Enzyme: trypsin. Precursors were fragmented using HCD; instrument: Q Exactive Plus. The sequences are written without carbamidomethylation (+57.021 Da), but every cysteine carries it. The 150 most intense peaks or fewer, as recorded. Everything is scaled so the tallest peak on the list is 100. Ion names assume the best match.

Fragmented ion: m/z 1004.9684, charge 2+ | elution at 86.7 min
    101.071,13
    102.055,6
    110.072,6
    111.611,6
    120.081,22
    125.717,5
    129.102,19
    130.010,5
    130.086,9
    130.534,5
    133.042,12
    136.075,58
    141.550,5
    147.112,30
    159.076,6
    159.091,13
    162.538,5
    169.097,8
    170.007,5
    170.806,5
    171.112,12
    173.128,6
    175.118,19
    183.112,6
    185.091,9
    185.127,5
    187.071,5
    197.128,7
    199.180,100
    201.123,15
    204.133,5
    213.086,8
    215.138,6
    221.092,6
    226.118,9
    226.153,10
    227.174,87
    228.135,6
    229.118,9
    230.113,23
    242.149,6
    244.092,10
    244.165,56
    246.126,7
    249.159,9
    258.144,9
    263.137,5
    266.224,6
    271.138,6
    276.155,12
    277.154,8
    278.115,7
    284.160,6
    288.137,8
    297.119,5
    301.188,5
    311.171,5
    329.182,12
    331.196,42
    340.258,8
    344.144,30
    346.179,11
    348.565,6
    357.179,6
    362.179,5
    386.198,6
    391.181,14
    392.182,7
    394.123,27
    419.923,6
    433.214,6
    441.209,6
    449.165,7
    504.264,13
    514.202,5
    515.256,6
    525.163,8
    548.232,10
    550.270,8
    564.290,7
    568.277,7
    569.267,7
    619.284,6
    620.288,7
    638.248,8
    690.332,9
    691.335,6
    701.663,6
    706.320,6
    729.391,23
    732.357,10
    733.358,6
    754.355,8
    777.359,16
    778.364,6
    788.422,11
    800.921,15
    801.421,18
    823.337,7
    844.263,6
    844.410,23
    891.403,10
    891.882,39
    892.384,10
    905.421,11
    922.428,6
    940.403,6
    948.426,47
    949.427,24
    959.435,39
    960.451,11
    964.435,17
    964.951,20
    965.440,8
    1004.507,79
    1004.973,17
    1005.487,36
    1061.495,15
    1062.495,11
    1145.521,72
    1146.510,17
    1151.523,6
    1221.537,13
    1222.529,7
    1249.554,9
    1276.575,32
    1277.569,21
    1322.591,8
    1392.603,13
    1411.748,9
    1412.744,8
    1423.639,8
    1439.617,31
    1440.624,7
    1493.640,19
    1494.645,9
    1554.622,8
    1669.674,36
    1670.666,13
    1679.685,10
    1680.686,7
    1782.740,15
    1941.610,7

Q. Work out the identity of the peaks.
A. y1 = 147.112, y2 = 244.165, y3 = 331.196, y7 = 729.391, y8 = 844.410, y9 = 959.435, y10 = 1145.521, y12 = 1439.617, y14 = 1669.674, y15 = 1782.740, y15++ = 891.882, y16++ = 948.426, b2 = 227.174, b3 = 340.258, y1-H2O = 129.102, y1-NH3 = 130.086, y2-H2O = 226.153, a2 = 199.180, LS-CO internal = 173.128, LS-H2O internal = 183.112, SP internal = 185.091, LS internal = 201.123, NL internal = 228.135, LN(deam) internal = 229.118, LN(deam)D internal = 344.144, N(deam)DY internal = 394.123, N(deam)DYM internal = 525.163, Y immonium = 136.075, W immonium = 159.091, y15++ isotope = 892.384, y12 isotope = 1440.624, y14 isotope = 1670.666

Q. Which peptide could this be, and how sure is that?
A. LILN(deam)DYMWDDGNNLSPK (confidence 99%)

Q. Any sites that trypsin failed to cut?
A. Missed sites: 0.

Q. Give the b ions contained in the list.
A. b2 and b3.